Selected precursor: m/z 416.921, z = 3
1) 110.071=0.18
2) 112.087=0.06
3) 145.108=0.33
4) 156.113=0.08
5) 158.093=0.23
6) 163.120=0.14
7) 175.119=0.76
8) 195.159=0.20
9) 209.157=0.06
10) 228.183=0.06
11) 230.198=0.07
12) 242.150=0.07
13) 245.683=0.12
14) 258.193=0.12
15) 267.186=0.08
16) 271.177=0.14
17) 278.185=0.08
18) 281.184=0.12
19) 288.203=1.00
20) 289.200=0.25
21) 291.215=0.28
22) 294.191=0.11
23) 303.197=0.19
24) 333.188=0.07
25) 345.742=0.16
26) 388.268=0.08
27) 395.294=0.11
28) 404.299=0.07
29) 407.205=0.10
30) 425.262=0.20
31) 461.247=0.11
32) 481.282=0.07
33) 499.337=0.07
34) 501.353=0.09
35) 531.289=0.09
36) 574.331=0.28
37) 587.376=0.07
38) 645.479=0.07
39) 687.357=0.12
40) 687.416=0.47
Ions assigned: 175.12 y(1) +R, 288.20 y(2) +L, 531.29 y(4) +QD, 209.16 b(1) 2+ +(+144.10)-K(+144.10), 303.20 b(3) 2+ +TS, 481.28 b(6) 2+ +IQD, 158.09 y(1)-NH3, 271.18 y(2)-NH3, 587.38 b(3)-H2O, 294.19 b(3)-H2O 2+, 112.09 imm R-NH3, 145.11 tag ion
Peptide: (+144.10)-K(+144.10)TSIQDLR [0.99]
Modifications: an iTRAQ 4-plex tag on the N-terminus and an iTRAQ 4-plex tag on K1
Elemental formula: C48[13C]6H97N15[15N]2O16
Monoisotopic mass: 1247.7441 Da
Explained intensity: 45%
Bond coverage: 5 of 7
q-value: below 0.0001
Protein's organism: Mus musculus
Observed mass: 1247.741 Da

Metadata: This one is from Mus musculus. Proteolysis: trypsin. Spectra from Q Exactive.